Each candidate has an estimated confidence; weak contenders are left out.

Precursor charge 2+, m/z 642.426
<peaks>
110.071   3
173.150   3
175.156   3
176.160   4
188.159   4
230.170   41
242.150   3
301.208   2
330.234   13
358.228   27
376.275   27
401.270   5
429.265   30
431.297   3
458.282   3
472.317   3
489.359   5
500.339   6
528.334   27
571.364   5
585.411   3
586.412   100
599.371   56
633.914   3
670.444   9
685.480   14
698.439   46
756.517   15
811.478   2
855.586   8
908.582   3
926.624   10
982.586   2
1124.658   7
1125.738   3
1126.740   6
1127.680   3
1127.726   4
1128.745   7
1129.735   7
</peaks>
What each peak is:
y_1	376.275
y_2	489.359
y_3	586.412
y_4	685.480
y_5	756.517
y_6	855.586
y_7	926.624
b_1	358.228
b_2	429.265
b_3	528.334
b_4	599.371
b_5	698.439
b_7	908.582
a_1	330.234
a_2	401.270
a_3	500.339
a_5	670.444
p-NH3++	633.914
internal-AVA	242.150
tag ion	230.170
Candidates, best first:
1. [TMT6plex]-QAVAVPLK[TMT6plex] (near certain, 99%)
Calculated monoisotopic mass: 1282.8379 Da
Share of listed intensity explained: 85%
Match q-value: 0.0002
Protein: Formimidoyltransferase-cyclodeaminase (Ftcd, Q91XD4)
Protein's organism: Mus musculus

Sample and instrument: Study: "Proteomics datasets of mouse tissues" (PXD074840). Sample: Mus musculus. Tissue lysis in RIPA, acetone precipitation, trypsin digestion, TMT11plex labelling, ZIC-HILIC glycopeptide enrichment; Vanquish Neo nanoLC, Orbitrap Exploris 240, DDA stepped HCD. Conditions of this sample: strain: C57BL/6N; sex: male and female mixed in TMT set. The peptides come from proteins digested with trypsin. Spectra were acquired by HCD fragmentation; the instrument was Orbitrap Exploris 240.